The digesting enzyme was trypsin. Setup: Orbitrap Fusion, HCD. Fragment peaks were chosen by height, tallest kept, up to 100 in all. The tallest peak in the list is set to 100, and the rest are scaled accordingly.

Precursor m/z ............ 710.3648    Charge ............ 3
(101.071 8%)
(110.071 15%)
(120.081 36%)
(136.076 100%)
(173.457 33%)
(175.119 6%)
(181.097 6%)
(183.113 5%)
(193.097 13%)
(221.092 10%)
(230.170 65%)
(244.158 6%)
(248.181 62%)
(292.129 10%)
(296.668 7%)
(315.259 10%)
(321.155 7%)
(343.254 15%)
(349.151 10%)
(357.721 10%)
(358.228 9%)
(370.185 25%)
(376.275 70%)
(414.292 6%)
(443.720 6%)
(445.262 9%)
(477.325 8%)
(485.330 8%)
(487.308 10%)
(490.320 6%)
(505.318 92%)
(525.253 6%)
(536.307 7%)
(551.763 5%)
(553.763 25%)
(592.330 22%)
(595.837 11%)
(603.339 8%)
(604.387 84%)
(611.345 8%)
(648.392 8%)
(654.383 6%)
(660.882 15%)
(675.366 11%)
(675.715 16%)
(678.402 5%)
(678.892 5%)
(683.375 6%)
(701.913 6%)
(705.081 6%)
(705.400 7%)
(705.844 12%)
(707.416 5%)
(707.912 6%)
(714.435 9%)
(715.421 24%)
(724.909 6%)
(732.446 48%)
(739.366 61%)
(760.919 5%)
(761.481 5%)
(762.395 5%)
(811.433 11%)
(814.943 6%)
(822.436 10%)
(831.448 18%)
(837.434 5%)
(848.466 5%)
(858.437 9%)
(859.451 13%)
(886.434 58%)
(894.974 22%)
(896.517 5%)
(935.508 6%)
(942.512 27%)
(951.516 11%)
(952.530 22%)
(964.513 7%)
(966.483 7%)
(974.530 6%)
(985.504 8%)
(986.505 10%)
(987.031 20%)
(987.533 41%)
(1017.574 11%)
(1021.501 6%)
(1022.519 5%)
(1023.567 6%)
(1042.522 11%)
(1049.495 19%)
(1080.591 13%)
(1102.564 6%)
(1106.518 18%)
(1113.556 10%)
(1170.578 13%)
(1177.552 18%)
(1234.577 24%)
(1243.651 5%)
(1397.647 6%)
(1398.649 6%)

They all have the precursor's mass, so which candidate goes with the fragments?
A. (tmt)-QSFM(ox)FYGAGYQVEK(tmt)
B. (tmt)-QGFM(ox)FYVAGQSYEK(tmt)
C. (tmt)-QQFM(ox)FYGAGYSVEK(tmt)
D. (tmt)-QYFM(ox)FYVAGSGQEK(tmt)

Answer: A

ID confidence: 99%
Peak annotations: imm(Q) at 101.071; imm(F) at 120.081; imm(Y) at 136.076; int YG-CO at 193.097; int YG at 221.092; intact tag at 230.170; y2-H2O++ at 244.158; int YQ at 292.129; int GYQ at 349.151; y4-H2O++ at 357.721; b1 at 358.228; y1 at 376.275; b2 at 445.262; y2-H2O at 487.308; y2 at 505.318; b3 at 592.330; y3 at 604.387; b4-CH4SO at 675.366; y4-H2O at 714.435; y4-NH3 at 715.421; y4 at 732.446; b4 at 739.366; b5-CH4SO at 822.436; a5 at 858.437; b5 at 886.434; y6-NH3 at 935.508; y6 at 952.530; b6-CH4SO at 985.504; a6 at 1021.501; y7 at 1023.567; b7-CH4SO at 1042.522; b6 at 1049.495; y8 at 1080.591; b7 at 1106.518; b8-CH4SO at 1113.556; b9-CH4SO at 1170.578; b8 at 1177.552; b9 at 1234.577; y9 at 1243.651; b10 at 1397.647; b10 isotope at 1398.649